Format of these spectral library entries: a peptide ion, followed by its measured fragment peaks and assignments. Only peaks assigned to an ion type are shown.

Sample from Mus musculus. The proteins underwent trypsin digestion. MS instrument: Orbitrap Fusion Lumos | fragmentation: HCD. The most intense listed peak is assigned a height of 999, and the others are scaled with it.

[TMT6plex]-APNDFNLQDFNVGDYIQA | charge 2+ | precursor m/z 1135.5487
120.0807 510 immonium F
136.0755 594 immonium Y
200.1030 534 y2-H2O
201.0869 409 y2-NH3
218.1130 153 y2
230.1700 600 tag ion
242.1494 141 int LQ
244.0925 207 int QD
262.1175 153 int FN
273.2126 187 a1
301.2073 573 b1
377.1470 133 int NDF
512.3039 140 b3
627.3303 999 b4
774.3987 485 b5
888.4415 935 b6
973.5323 182 a7
1001.5264 468 b7
1101.5873 125 a8
1129.5830 305 b8
1130.5834 355 b8 iso1
1244.6094 346 b9
1245.6136 464 b9 iso1
Confidence in the match: high

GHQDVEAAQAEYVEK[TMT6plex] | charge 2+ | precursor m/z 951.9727
167.0927 247 a2
195.0876 999 b2
230.1701 389 tag ion
244.0927 120 int QD
305.1358 161 b3-H2O
306.1197 100 b3-NH3
323.1463 309 b3
343.1615 106 int QDV
376.2759 521 y1
381.1518 73 int HQD
421.1467 83 b4-NH3
438.1734 543 b4
505.3186 581 y2
509.2471 153 a5
537.2417 212 b5
604.3870 374 y3
666.2845 197 b6
737.3212 151 b7
767.4498 501 y4
808.3591 83 b8
878.4811 84 y5-H2O
896.4924 340 y5
967.5295 585 y6
1077.5745 104 y7-H2O
1078.5625 159 y7-NH3
1095.5879 291 y7
1166.6252 411 y8
1237.6620 406 y9
1348.6932 90 y10-H2O
1366.7046 336 y10
1465.7715 108 y11
1580.7972 150 y12
Confidence in the match: high